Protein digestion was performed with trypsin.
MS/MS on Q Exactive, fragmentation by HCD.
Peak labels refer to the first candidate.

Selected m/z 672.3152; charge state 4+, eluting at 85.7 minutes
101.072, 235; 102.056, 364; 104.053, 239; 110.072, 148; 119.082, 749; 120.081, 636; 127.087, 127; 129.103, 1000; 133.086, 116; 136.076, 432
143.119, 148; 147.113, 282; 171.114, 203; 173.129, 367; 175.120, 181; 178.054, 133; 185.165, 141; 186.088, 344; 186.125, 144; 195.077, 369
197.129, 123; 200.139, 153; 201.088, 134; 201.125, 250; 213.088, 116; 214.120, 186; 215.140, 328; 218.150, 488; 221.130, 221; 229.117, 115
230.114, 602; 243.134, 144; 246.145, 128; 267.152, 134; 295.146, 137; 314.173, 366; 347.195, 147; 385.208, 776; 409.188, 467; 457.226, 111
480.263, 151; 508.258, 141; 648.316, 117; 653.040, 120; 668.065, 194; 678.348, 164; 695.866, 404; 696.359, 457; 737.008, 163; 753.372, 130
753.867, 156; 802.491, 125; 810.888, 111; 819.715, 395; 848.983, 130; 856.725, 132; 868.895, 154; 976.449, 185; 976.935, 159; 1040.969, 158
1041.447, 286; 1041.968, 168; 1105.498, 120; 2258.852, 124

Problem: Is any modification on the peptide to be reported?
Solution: No reportable modification.

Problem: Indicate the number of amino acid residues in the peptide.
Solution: It has 22 residues.

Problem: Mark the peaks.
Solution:
- 147.113: y_1 +K
- 218.150: y_2 +A
- 347.195: y_3 +E
- 678.348: y_6 +SML
- 695.866: y_11++
- 753.372: y_12++ +D
- 810.888: y_13++ +D
- 976.449: y_16++ +SED
- 1040.969: y_17++ +E
- 737.008: y_18+++ +K
- 819.715: y_20+++ +TF
- 230.114: b_2 +TQ
- 129.103: y_1-H2O
- 200.139: y_2-H2O
- 201.125: y_2-NH3
- 213.088: b_2-NH3
- 668.065: precursor-NH3++++
- 314.173: internal-LEA
- 101.072: Imm-Q
- 102.056: Imm-E
- 104.053: Imm-M
- 120.081: Imm-F
- 753.867: y_12++ M+1

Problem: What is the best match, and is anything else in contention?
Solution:
1. TQTFKESEDDDWRQLESMLEAK, 99%

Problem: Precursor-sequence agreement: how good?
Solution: Error +3.3 ppm vs. calculated m/z 672.3130.

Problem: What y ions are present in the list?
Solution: y1, y2, y3, y6, y11, y12, y13, y16, y17, y18 and y20.

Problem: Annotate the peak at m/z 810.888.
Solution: m/z 810.888 is due to y_13++, that is, the last 13 residues (DDWRQLESMLEAK), charge 2+.

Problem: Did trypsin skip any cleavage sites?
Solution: It contains 2, located after K5 and R13.